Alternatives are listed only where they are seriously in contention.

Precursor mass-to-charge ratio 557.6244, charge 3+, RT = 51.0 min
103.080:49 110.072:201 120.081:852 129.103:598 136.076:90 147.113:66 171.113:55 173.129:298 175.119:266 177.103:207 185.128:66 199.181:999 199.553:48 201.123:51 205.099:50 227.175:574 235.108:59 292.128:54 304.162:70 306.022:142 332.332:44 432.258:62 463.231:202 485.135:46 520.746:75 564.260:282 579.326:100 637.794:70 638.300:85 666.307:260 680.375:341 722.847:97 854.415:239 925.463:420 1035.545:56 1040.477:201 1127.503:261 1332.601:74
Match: unknown
Neutral mass: 1669.851 Da

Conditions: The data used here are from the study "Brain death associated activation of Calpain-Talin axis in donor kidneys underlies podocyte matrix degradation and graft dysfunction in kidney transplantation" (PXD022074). The analysed material came from Homo sapiens. Sample details: run type: fraction series; material: kidney cortex biopsy, pooled; fraction: gel slice 13. Digestion was done with trypsin. The measurements were made on Q Exactive HF.